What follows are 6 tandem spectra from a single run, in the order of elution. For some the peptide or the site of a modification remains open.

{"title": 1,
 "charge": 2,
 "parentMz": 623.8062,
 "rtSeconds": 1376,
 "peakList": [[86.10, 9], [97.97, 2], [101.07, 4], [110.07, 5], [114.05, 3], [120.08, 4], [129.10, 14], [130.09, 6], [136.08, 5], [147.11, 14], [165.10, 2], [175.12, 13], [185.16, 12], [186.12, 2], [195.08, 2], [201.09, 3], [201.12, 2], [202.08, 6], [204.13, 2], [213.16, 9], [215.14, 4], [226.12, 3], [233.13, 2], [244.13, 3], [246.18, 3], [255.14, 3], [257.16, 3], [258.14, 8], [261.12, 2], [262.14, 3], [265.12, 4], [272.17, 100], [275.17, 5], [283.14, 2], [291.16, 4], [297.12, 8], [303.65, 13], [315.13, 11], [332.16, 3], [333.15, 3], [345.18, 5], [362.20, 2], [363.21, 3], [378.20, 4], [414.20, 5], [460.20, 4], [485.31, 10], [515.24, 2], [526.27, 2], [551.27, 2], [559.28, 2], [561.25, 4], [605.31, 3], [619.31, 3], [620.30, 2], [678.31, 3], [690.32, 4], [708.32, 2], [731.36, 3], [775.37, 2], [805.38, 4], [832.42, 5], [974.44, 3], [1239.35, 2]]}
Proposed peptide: no peptide assigned
Observed mass: 1245.598 Da

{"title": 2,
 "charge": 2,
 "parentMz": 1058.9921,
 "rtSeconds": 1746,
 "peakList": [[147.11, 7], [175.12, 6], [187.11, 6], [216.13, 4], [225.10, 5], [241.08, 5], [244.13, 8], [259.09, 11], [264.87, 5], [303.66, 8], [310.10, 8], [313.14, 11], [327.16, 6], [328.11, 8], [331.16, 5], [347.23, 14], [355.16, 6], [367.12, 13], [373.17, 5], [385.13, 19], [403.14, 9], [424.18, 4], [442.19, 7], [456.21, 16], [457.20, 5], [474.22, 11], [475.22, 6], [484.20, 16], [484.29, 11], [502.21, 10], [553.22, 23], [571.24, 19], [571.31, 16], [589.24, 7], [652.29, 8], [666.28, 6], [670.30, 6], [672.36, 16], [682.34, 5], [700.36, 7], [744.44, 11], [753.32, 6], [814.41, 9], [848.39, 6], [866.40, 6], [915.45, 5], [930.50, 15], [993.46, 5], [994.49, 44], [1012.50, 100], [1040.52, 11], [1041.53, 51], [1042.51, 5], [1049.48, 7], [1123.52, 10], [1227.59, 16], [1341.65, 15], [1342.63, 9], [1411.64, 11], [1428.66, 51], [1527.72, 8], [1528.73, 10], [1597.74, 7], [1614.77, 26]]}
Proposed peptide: unknown
Observed mass: 2115.970 Da

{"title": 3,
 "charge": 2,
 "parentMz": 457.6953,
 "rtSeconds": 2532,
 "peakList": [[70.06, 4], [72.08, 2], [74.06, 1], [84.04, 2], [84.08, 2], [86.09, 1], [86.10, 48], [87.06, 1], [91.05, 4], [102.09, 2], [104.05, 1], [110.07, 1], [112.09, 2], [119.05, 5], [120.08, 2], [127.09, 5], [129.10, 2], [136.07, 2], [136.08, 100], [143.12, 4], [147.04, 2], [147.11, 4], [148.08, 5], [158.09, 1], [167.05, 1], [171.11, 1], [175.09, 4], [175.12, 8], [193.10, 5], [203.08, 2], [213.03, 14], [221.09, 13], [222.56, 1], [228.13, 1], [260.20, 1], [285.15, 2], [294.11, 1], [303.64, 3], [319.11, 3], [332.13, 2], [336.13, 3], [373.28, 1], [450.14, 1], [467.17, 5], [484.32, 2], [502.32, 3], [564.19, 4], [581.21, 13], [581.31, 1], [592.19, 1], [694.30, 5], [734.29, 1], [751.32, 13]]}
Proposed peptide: no reliable match
Observed mass: 913.376 Da

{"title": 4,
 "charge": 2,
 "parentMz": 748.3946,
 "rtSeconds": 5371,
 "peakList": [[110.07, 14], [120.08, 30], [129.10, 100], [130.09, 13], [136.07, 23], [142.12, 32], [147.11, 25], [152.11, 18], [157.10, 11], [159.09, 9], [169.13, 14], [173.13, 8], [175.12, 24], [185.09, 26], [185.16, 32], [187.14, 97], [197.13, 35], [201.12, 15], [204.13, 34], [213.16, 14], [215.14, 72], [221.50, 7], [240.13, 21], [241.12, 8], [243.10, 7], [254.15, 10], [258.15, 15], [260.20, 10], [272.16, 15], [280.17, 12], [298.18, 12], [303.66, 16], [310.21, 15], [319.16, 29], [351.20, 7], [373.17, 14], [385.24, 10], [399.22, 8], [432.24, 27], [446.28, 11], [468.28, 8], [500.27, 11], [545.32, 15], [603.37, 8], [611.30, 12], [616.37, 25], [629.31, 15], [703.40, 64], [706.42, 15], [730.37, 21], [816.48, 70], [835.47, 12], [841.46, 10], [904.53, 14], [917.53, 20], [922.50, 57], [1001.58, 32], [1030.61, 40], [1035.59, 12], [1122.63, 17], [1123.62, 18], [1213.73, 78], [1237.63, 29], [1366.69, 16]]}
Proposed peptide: no confident match
Observed mass: 1494.775 Da

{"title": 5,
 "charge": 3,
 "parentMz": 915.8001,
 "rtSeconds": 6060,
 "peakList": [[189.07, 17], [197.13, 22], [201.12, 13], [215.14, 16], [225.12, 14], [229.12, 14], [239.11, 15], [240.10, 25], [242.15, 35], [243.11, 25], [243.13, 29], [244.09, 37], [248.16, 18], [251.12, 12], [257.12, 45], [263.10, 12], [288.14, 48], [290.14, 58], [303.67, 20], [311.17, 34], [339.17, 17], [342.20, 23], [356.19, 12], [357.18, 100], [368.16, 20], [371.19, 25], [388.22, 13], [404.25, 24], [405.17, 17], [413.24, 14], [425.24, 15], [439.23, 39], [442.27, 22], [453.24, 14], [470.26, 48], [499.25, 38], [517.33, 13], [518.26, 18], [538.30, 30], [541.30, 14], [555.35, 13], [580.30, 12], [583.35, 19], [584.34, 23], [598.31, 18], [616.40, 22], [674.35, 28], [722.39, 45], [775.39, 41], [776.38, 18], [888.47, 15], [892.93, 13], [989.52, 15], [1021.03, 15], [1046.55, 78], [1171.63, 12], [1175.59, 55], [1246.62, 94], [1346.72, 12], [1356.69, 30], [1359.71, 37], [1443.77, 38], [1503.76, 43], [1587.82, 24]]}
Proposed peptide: none found
Observed mass: 2744.378 Da

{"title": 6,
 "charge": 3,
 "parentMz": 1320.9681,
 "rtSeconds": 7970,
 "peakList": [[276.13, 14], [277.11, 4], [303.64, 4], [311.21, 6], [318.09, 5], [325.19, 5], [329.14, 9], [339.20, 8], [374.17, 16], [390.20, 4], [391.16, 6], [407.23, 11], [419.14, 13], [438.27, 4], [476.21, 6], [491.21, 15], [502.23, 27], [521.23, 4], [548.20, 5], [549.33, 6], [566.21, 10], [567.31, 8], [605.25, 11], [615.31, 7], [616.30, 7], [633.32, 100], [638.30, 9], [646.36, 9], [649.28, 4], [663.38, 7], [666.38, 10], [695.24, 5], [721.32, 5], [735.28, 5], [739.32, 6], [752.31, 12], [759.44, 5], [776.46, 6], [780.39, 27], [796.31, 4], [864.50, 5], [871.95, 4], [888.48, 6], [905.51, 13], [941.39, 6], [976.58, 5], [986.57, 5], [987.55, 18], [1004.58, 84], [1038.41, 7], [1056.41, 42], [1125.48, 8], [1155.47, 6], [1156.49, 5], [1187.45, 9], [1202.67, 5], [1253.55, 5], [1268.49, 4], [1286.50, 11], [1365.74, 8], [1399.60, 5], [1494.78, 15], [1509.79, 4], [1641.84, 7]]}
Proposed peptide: YAVDSLNQM[+15.9949]SGNMLNLSDAPNTVATMATAVLIGYGVSR (confidence 35%); else GAPPPGMMGPPPGMRPPMGPPM[+15.9949]GIPPGRGTPMGMPPPGMR via the M+1 peak (confidence 15%)
Observed mass: 3959.882 Da
Peak identities, assuming the first: 864.50 (y8), 1125.48 (b10), 1509.79 (y15)

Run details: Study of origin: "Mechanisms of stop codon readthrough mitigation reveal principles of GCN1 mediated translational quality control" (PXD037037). Species in the dataset: Caenorhabditis elegans and Homo sapiens. Digestion of the proteins employed trypsin. MS instrument: Q Exactive HF | fragmentation: HCD.